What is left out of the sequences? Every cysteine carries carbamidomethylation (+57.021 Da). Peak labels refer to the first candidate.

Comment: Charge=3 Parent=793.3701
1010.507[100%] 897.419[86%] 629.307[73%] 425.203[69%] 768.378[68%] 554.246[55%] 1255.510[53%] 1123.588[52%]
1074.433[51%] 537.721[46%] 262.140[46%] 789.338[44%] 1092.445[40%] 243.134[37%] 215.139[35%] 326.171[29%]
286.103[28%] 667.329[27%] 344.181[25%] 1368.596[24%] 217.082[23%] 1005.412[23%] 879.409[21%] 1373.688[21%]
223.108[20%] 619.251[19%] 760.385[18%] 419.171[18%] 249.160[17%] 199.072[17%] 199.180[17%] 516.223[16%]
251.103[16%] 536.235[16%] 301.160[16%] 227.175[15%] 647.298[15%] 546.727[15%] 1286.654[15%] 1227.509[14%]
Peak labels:
m/z 262.14: y2
m/z 425.20: y3
m/z 554.25: y4
m/z 667.33: y5
m/z 768.38: y6
m/z 897.42: y7
m/z 1010.51: y8
m/z 1123.59: y9
m/z 1286.65: y10
m/z 1373.69: y11
m/z 419.17: b3
m/z 516.22: b4
m/z 629.31: b5
m/z 789.34: b6
m/z 1005.41: b8
m/z 1092.45: b9
m/z 546.73: b9 2+
m/z 1255.51: b10
m/z 1368.60: b11
m/z 536.24: y4-H2O
m/z 879.41: y7-H2O
m/z 1074.43: b9-H2O
m/z 537.72: b9-H2O 2+
m/z 619.25: b10-H2O 2+
m/z 1227.51: a10
m/z 199.07: int. SE-H2O
m/z 199.18: int. LL-CO
m/z 215.14: int. TI
m/z 217.08: int. SE
m/z 223.11: int. SY-CO
m/z 227.18: int. LL
m/z 243.13: int. LE
m/z 251.10: int. SY
m/z 326.17: int. DPL
m/z 344.18: int. LET
Call: M(ox)RDPLCSESYLLETIEYDK [99%]
Mods: oxidation on M1 | Chemical formula: C102H160N24O37S2 | Theoretical neutral mass: 2377.0818 Da | Precursor mass error: +2.8 ppm | Matched intensity: 93% | Protein: DUF1911 domain-containing protein (Cthe_1196, A3DEP9) | Protein's organism: Acetivibrio thermocellus | Precursor neutral mass: 2377.088 Da

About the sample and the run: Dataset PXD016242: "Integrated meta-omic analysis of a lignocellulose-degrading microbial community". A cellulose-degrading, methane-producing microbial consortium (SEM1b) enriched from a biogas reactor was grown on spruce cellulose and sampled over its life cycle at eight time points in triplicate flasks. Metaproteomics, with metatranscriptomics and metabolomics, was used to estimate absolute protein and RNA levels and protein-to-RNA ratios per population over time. The sample: organism: SEM1b microbial consortium (Ruminiclostridium thermocellum, Coprothermobacter proteolyticus, Methanothermobacter thermautotrophicus and others); material: cells from culture; medium: spruce cellulose medium; time: 38 h. Enzyme: trypsin. Instrument and fragmentation method: Q Exactive, HCD.